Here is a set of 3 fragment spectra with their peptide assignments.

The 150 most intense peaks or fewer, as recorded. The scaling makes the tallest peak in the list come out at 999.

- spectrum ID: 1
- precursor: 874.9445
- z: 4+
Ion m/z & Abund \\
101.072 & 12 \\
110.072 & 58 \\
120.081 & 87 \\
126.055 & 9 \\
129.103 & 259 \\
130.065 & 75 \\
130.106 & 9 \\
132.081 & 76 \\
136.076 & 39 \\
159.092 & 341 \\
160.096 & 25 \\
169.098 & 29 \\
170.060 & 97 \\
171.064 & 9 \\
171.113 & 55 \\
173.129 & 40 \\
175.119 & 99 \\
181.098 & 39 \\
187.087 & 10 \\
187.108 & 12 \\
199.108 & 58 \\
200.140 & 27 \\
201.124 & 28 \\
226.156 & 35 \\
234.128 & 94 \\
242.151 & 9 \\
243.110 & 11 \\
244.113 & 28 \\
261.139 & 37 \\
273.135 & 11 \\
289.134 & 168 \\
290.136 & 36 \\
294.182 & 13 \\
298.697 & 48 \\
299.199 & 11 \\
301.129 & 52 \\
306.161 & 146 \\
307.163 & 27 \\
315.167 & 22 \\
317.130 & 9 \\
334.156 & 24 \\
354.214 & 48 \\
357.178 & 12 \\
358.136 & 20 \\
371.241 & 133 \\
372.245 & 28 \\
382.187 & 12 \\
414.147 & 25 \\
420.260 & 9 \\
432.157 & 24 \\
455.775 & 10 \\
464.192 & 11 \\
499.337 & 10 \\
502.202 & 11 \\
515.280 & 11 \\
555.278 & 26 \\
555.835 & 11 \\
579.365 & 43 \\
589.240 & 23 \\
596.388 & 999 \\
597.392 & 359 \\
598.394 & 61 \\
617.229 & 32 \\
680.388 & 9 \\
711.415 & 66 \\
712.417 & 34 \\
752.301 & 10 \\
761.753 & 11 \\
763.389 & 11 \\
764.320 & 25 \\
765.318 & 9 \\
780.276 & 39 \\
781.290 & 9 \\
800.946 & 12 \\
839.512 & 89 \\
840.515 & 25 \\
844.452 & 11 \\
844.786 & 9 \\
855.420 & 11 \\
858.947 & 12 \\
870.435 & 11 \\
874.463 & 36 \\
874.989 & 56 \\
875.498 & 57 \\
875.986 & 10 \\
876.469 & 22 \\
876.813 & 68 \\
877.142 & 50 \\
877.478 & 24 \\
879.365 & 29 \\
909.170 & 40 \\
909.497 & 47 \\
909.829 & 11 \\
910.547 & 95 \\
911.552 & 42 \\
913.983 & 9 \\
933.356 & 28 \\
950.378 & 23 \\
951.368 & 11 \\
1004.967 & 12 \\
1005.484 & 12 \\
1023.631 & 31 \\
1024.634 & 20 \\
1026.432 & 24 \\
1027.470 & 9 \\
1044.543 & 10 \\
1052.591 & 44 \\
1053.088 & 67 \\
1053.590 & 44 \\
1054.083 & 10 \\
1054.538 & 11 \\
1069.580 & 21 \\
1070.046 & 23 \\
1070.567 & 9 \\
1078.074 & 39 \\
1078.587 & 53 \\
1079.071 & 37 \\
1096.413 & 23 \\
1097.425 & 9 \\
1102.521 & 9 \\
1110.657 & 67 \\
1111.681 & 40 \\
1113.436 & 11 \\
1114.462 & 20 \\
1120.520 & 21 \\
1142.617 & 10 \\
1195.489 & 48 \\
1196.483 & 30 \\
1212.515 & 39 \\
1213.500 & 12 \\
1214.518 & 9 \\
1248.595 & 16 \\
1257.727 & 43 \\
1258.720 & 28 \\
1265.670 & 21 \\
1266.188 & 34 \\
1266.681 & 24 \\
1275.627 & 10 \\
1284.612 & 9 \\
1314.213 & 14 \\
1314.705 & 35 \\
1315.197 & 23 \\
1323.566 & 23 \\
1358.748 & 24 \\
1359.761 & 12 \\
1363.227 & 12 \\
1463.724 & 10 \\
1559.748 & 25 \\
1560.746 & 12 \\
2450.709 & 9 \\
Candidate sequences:
#1 WFDSNYHYVKPTLQDNQTFSLAKDPKPVR isolated at M+2 | 0.95
PTMs: none | Calculated mass: 3493.7419 Da | Bond coverage: 17 of 28 | Source protein: 5-methyltetrahydropteroyltriglutamate--homocysteine S-methyltransferase (met-8, Q1K5P6)
Peak annotations:
| m/z | ion |
|---|---|
| 101.072 | immonium Q |
| 110.072 | immonium H |
| 120.081 | immonium F |
| 136.076 | immonium Y |
| 159.092 | immonium W |
| 160.096 | immonium W isotope |
| 171.113 | int(PT-CO) |
| 173.129 | int(SL-CO) |
| 175.119 | y1+ |
| 181.098 | int(PT-H2O) |
| 199.108 | int(PT) |
| 200.140 | int(AK) |
| 201.124 | int(SL) |
| 226.156 | int(KP) |
| 242.151 | int(LQ) |
| 243.110 | int(NQ) |
| 273.135 | int(YH-CO) |
| 298.697 | y5++ |
| 299.199 | y5++ isotope |
| 301.129 | int(YH) |
| 306.161 | a2+ |
| 307.163 | a2+ isotope |
| 315.167 | int(AKD) |
| 334.156 | b2+ |
| 354.214 | y3-NH3+ |
| 357.178 | int(LQD) |
| 358.136 | int(QDN) |
| 371.241 | y3+ |
| 372.245 | y3+ isotope |
| 420.260 | y7++ |
| 455.775 | y8++ |
| 464.192 | int(YHY) |
| 499.337 | y4+ |
| 502.202 | int(SNYH) |
| 555.278 | int(PTLQD) |
| 555.835 | y10++ |
| 579.365 | y5-NH3+ |
| 596.388 | y5+ |
| 597.392 | y5+ isotope |
| 598.394 | y5+ 2nd isotope |
| 711.415 | y6+ |
| 712.417 | y6+ isotope |
| 761.753 | y20+++ |
| 800.946 | y14++ |
| 839.512 | y7+ |
| 840.515 | y7+ isotope |
| 910.547 | y8+ |
| 911.552 | y8+ isotope |
| 913.983 | y16-NH3++ |
| 933.356 | b7-NH3+ |
| 950.378 | b7+ |
| 1004.967 | b16++ |
| 1023.631 | y9+ |
| 1024.634 | y9+ isotope |
| 1054.538 | y27+++ |
| 1069.580 | y19-NH3++ |
| 1078.074 | y19++ |
| 1096.413 | b8-NH3+ |
| 1097.425 | b8-NH3+ isotope |
| 1110.657 | y10+ |
| 1113.436 | b8+ |
| 1195.489 | b9-NH3+ |
| 1196.483 | b9-NH3+ isotope |
| 1212.515 | b9+ |
| 1257.727 | y11+ |
| 1258.720 | y11+ isotope |
| 1284.612 | b21-NH3++ |
| 1323.566 | b10-NH3+ |

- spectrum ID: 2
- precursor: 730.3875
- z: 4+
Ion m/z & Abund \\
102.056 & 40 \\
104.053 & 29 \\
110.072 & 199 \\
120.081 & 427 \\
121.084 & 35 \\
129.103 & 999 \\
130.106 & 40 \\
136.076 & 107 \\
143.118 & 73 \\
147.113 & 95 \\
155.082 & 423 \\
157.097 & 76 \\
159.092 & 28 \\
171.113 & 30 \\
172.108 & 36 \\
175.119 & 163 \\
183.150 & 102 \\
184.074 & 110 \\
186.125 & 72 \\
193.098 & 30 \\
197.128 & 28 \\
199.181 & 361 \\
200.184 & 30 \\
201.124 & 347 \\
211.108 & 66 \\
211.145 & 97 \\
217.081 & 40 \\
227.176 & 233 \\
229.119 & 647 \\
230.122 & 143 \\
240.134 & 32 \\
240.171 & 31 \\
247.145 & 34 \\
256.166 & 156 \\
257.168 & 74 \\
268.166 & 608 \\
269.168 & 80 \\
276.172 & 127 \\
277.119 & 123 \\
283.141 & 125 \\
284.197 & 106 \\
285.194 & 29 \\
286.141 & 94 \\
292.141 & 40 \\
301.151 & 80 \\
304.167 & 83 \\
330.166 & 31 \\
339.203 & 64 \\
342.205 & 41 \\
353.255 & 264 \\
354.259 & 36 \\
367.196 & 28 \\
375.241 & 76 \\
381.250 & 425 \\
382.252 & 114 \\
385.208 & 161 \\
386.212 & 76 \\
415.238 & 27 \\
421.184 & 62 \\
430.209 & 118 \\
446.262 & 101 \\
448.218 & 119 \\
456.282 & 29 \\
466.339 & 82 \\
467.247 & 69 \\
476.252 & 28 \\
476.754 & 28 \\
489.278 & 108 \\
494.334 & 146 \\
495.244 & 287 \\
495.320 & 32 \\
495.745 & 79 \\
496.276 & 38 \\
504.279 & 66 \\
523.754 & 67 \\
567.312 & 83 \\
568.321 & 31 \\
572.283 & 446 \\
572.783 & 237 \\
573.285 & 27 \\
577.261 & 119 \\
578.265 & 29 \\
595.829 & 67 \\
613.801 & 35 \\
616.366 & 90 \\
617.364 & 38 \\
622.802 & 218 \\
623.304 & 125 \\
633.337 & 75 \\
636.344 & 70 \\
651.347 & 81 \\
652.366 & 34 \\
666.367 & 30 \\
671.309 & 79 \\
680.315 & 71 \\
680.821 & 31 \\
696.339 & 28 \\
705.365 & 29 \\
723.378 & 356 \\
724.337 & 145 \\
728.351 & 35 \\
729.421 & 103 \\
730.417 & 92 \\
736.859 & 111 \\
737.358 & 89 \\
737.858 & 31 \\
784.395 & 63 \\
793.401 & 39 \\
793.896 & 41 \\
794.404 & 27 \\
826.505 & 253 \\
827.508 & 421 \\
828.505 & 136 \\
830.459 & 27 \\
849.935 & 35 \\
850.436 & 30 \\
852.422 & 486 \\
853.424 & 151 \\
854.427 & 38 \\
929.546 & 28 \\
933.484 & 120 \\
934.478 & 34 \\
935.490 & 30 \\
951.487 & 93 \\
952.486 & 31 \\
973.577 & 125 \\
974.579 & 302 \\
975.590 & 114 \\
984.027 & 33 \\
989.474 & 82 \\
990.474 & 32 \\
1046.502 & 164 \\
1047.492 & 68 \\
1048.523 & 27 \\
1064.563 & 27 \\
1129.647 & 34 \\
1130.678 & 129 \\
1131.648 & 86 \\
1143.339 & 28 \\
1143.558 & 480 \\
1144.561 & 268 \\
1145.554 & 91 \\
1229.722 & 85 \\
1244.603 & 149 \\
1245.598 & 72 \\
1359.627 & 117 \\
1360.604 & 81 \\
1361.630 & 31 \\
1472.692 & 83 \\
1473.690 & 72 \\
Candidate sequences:
#1 DGKFEFKVPGLLIIDTPGHESFSNLR isolated at M+2 | 0.99
PTMs: none | Calculated mass: 2915.5181 Da | Bond coverage: 18 of 25 | Source protein: Eukaryotic translation initiation factor 5B (NCU05270, Q7S829)
Peak annotations:
| m/z | ion |
|---|---|
| 102.056 | immonium E |
| 110.072 | immonium H |
| 120.081 | immonium F |
| 121.084 | immonium F isotope |
| 175.119 | y1+ |
| 268.166 | int(PGL) |
| 269.168 | int(PGL) isotope |
| 283.141 | b3-H2O+ |
| 284.197 | int(GLL) |
| 292.141 | int(PGH) |
| 301.151 | b3+ |
| 330.166 | int(IDT) |
| 375.241 | int(FKV) |
| 381.250 | int(PGLL) |
| 382.252 | int(PGLL) isotope |
| 421.184 | int(PGHE) |
| 430.209 | b4-H2O+ |
| 448.218 | b4+ |
| 467.247 | b8-H2O++ |
| 476.252 | b8++ |
| 476.754 | b8++ isotope |
| 489.278 | y4+ |
| 494.334 | int(PGLLI) |
| 495.244 | y8++ |
| 495.745 | y8++ isotope |
| 504.279 | int(EFKV) |
| 523.754 | y9++ |
| 572.283 | y10++ |
| 572.783 | y10++ isotope |
| 573.285 | y10++ 2nd isotope |
| 577.261 | b5+ |
| 578.265 | b5+ isotope |
| 613.801 | y11-H2O++ |
| 622.802 | y11++ |
| 623.304 | y11++ isotope |
| 636.344 | y5+ |
| 666.367 | b12++ |
| 671.309 | y12-H2O++ |
| 680.315 | y12++ |
| 680.821 | y12++ isotope |
| 696.339 | a6+ |
| 705.365 | y6-H2O+ |
| 723.378 | y6+ |
| 724.337 | b6+ |
| 728.351 | y13-NH3++ |
| 736.859 | y13++ |
| 737.358 | y13++ isotope |
| 737.858 | y13++ 2nd isotope |
| 784.395 | y14-H2O++ |
| 793.401 | y14++ |
| 793.896 | y14++ isotope |
| 794.404 | y14++ 2nd isotope |
| 849.935 | y15++ |
| 850.436 | y15++ isotope |
| 852.422 | b7+ |
| 853.424 | b7+ isotope |
| 854.427 | b7+ 2nd isotope |
| 933.484 | b8-H2O+ |
| 951.487 | b8+ |
| 952.486 | b8+ isotope |
| 989.474 | y8+ |
| 990.474 | y8+ isotope |
| 1046.502 | y9+ |
| 1143.558 | y10+ |
| 1144.561 | y10+ isotope |
| 1244.603 | y11+ |
| 1245.598 | y11+ isotope |
| 1359.627 | y12+ |
| 1472.692 | y13+ |
| 1473.690 | y13+ isotope |

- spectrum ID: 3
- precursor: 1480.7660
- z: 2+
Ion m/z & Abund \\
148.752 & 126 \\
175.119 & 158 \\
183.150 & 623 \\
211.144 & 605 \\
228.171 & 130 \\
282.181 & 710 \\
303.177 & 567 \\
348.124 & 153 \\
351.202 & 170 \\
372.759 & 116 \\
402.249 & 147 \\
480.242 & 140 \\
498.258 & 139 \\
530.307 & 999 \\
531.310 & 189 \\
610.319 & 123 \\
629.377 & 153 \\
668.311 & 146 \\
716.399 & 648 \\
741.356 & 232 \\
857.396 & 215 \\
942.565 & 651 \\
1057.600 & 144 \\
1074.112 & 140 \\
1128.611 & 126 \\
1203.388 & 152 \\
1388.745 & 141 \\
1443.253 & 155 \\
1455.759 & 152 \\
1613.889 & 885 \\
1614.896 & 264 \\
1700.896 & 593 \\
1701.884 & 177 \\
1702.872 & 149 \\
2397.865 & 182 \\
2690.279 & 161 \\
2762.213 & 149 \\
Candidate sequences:
#1 GMPLASEMLDTISPQFLADLLSVGAVGAR isolated at M+1 | 0.90
PTMs: none | Calculated mass: 2958.5195 Da | Bond coverage: 9 of 28 | Source protein: Phospho-2-dehydro-3-deoxyheptonate aldolase (aro-7, Q7SCQ0)
Peak annotations:
| m/z | ion |
|---|---|
| 175.119 | y1+ |
| 183.150 | int(PL-CO) |
| 211.144 | int(PL) |
| 282.181 | int(PLA) |
| 303.177 | y3+ |
| 348.124 | int(SEM) |
| 402.249 | y4+ |
| 498.258 | int(PLASE) |
| 530.307 | y6+ |
| 531.310 | y6+ isotope |
| 629.377 | y7+ |
| 668.311 | b7-H2O+ |
| 716.399 | y8+ |
| 942.565 | y10+ |
| 1057.600 | y11+ |
| 1128.611 | y22-H2O++ |
| 1443.253 | y28-NH3++ |
| 1613.889 | y16+ |
| 1614.896 | y16+ isotope |

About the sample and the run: The sample derives from Neurospora crassa. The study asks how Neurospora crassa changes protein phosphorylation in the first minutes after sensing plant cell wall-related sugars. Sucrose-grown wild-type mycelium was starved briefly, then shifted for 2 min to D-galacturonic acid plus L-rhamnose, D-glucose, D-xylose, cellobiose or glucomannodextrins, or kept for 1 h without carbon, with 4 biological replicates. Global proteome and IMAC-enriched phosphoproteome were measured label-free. The peptides come from proteins digested with trypsin. The experiment used Q Exactive as its mass spectrometer.